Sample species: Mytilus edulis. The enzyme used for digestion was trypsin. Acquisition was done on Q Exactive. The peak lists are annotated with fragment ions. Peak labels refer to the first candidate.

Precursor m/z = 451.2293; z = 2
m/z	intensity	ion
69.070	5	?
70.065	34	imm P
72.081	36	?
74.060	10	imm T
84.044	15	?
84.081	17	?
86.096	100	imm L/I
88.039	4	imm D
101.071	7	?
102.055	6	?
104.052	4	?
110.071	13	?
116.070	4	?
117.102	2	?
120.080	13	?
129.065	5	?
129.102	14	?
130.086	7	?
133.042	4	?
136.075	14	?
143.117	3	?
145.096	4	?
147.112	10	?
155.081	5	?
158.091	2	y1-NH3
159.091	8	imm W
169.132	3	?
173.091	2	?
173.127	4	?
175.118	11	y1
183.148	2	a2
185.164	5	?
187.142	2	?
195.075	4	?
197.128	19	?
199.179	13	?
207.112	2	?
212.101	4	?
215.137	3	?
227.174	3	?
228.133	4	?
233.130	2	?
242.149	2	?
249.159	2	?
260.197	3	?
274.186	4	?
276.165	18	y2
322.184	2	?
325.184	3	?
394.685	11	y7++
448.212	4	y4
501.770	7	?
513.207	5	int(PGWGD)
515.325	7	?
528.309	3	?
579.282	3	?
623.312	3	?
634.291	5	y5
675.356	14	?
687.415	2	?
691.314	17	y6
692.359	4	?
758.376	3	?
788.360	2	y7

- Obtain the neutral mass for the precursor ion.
  Taking the proton mass 1.00728 off the m/z and then multiplying by 2 gives 900.444 Da.

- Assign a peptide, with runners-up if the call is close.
  IPGWGDTR - firm, 99%

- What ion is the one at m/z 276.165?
  You are looking at y2 at m/z 276.165, which corresponds to the last 2 residues (TR), charge 1+.

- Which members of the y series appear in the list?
  y1, y2, y4, y5, y6 and y7.

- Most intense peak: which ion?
  m/z 86.096 represents imm L/I, namely the immonium ion of leucine or isoleucine.